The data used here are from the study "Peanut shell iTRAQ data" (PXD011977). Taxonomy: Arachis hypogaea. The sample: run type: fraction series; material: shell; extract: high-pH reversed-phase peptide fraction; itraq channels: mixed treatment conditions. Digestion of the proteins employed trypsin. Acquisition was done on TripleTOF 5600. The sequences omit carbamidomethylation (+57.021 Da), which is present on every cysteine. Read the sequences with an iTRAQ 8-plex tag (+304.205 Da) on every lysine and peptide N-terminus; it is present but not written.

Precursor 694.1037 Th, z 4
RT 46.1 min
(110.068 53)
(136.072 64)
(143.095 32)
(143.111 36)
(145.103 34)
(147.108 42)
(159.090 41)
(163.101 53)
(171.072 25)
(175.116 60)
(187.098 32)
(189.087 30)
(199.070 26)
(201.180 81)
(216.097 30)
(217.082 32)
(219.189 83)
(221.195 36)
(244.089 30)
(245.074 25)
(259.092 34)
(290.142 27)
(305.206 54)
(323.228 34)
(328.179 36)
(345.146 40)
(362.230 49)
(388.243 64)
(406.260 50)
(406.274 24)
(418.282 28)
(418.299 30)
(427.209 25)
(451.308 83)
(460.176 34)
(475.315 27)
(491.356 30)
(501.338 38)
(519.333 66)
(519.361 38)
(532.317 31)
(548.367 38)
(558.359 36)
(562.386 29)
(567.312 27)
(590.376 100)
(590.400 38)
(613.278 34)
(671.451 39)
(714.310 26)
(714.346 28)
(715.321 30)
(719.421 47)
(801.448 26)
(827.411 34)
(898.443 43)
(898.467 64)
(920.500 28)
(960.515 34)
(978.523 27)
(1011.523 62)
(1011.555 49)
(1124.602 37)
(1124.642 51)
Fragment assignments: y1 +R (175.12) | y2 +D (290.14) | y3 +H (427.21) | y5 +GE (613.28) | y6 +T (714.31) | y7 +L (827.41) | y8 +A (898.44) | y9 +I (1011.52) | y10 +I (1124.60) | y16 2+ (898.47) | b1 +T (406.26) | b3 +LA (590.38) | b4 +E (719.42) | b6 +NS (920.50) | b2-H2O (501.34) | a2 (491.36) | a3 (562.39)
Potential peptides:
  TLAENSGLDTQDVIIALTGEHDR at M+1, probability 70%
  TLAENSGLDTQ(deam)DVIIALTGEHDR, probability 15%
Protein match: T-complex protein 1 subunit zeta (Ahy_A04g017088, A0A445D9Y2)